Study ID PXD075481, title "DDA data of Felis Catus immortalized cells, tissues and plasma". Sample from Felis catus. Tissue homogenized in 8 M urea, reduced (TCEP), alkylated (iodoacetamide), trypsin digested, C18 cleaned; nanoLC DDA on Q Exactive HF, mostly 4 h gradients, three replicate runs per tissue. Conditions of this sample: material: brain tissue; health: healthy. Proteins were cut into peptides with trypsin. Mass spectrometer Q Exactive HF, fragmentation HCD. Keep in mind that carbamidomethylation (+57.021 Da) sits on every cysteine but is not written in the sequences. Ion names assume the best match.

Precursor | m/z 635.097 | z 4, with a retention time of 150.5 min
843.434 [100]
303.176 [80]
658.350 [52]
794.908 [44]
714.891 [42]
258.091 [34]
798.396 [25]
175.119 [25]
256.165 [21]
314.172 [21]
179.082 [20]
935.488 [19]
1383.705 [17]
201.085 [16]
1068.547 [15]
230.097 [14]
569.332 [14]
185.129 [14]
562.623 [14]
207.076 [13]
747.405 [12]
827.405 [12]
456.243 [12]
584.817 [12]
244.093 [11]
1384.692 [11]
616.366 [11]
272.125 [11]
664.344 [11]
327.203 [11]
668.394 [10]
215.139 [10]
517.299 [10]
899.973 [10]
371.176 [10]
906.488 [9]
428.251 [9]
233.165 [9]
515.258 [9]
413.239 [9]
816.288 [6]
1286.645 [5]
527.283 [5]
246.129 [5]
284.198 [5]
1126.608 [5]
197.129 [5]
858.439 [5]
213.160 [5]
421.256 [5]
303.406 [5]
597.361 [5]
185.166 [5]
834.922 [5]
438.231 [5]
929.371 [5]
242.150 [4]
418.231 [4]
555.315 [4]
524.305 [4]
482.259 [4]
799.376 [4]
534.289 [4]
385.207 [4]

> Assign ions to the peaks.
175.119: y1
303.176: y3
515.258: y5
798.396: y7
534.289: y9²⁺
584.817: y10²⁺
658.350: y11²⁺
714.891: y12²⁺
794.908: y13²⁺
843.434: y14²⁺
562.623: y14³⁺
899.973: y15²⁺
935.488: y16²⁺
256.165: b3
327.203: b4
456.243: b5
569.332: b6
668.394: b7
834.922: y14-NH3²⁺
438.231: b5-H2O
428.251: a5
185.129: int AL
185.166: int LV-CO
197.129: int TL-H2O
201.085: int AE
213.160: int LV
215.139: int TL
230.097: int PC-CO
244.093: int DAG
258.091: int PC
284.198: int LVA
314.172: int LAE
371.176: int LPC
385.207: int ALAE
413.239: int AELV

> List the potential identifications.
AALAELVALPCLFTLRPWPDAGR
Est. probability: 0.99

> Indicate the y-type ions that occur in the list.
y1, y3, y5, y7, y9, y10, y11, y12, y13, y14, y15 and y16.

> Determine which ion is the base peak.
At m/z 843.434 the ion is y14²⁺, which denotes the last 14 residues (PCLFTLRPWPDAGR), charge 2+.